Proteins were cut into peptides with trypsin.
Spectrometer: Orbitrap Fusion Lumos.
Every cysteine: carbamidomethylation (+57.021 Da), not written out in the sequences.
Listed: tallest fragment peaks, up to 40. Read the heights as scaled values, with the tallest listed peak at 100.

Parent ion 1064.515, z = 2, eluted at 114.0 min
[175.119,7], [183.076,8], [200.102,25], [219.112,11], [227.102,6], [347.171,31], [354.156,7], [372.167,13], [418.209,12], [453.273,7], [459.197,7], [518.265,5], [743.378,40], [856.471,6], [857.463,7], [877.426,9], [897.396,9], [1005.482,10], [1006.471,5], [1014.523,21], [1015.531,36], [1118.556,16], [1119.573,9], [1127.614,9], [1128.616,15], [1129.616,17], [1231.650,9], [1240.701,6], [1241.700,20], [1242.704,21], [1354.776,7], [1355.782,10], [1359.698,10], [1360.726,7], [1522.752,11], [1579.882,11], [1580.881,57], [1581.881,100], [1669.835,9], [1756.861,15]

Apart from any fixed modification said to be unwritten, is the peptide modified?
No modifications to list.

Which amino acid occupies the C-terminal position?
Arginine, i.e. R.

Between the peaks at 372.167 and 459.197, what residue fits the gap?
With a residue mass of 87.032, serine (S) matches the gap of 87.030.

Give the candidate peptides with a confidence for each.
SFHSFYQLLQGGSEQMLR
Confidence in the match: 99%

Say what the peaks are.
175.119 = y1; 354.156 = b3-18; 372.167 = b3; 459.197 = b4; 877.426 = y8; 897.396 = b7; 1005.482 = y9; 1118.556 = y10; 1231.650 = y11; 1359.698 = y12; 1522.752 = y13; 1669.835 = y14; 1756.861 = y15

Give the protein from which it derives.
Unconventional myosin-Id (MYO1D, O94832), residues 200 to 217.

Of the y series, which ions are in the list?
y1, y8, y9, y10, y11, y12, y13, y14 and y15.

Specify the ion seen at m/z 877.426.
m/z 877.426 is y8: the last 8 residues (GGSEQMLR), charge 1+.